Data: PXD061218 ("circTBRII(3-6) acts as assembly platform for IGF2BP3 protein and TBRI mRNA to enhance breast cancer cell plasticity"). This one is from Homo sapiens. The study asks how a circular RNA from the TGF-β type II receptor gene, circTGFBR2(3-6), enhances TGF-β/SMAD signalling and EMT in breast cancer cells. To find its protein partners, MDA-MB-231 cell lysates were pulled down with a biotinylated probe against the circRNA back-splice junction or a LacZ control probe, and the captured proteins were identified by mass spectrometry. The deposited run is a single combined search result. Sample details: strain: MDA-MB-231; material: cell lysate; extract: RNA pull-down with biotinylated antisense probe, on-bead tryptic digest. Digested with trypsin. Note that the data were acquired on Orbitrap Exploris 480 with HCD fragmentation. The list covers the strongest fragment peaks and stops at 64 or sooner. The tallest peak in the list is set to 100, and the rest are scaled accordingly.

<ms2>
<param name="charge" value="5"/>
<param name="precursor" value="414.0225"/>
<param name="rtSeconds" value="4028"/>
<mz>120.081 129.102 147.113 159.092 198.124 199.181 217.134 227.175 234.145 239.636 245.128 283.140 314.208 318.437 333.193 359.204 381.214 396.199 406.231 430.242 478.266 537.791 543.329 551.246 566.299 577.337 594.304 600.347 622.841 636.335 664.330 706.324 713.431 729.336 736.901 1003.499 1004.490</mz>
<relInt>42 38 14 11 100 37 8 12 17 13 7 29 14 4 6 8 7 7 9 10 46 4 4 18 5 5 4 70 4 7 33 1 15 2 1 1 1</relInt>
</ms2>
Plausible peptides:
1) IKVTHDHKDGIVEFNWK (fairly high)
Modifications: none
Elemental formula: C95H144N26O26
Theoretical neutral mass: 2065.0745 Da
Mass error: +0.8 ppm
Bond coverage: 6 of 16
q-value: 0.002
Source protein: DNA topoisomerase 3-alpha (TOP3A, Q13472)
Organism: Homo sapiens
Precursor neutral mass: 2065.076 Da
Peak annotations:
  147.11 y1
  333.19 y2
  594.30 y4
  537.79 b9^2
  566.30 b10^2
  622.84 b11^2
  736.90 b13^2
  129.10 y1-H2O
  706.32 y5-NH3
  120.08 imm. F
  159.09 imm. W